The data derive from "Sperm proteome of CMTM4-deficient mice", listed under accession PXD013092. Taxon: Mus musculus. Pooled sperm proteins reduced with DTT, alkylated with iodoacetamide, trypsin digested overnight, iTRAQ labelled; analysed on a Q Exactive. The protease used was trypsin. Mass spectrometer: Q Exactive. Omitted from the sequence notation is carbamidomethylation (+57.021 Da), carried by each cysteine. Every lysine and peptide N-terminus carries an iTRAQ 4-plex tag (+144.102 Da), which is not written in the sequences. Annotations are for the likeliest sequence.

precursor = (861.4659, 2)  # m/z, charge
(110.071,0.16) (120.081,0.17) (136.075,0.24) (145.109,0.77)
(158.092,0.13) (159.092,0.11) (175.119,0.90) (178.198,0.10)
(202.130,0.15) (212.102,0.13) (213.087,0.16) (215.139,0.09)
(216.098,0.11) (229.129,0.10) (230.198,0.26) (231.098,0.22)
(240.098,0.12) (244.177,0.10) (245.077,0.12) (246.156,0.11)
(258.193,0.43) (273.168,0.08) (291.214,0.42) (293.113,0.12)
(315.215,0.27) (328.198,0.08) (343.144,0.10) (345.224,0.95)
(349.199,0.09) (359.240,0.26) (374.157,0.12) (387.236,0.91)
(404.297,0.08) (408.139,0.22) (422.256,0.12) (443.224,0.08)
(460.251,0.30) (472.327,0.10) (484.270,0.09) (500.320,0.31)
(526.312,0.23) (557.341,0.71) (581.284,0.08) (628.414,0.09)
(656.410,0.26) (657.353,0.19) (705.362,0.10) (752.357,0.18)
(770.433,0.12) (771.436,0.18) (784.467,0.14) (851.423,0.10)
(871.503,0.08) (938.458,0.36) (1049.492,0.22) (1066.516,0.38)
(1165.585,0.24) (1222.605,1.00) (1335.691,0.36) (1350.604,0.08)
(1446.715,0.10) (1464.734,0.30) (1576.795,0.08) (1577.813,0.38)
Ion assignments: immonium Y at 136.08, tag ion at 145.11, y1-NH3 at 158.09, y1 at 175.12, int QS at 216.10, y2-NH3 at 229.13, a1 at 230.20, int ED at 245.08, y2 at 246.16, b1 at 258.19, int YE at 293.11, y3-NH3 at 328.20, y3 at 345.22, a2 at 359.24, b2 at 387.24, int YED at 408.14, y4-NH3 at 443.22, y4 at 460.25, a3 at 472.33, b3 at 500.32, b4 at 557.34, a5 at 628.41, b5 at 656.41, y6 at 752.36, b6 at 784.47, y7 at 851.42, b7 at 871.50, y8 at 938.46, y9-NH3 at 1049.49, y9 at 1066.52, y10 at 1165.59, y11 at 1222.61, y12 at 1335.69, y13-H2O at 1446.72, y13 at 1464.73
Shortlist:
1. LEIGVQSVYEDVAR, probability 0.99
PTMs: only the fixed ones; Formula: C73[13C]3H124N19[15N]O25; Monoisotopic mass: 1720.9117 Da; Protein match: Elongator complex protein 3 (Elp3, Q9CZX0); Taxon: Mus musculus; Measured neutral mass: 1720.917 Da; Order not fixed by the main ion series: Y9-E10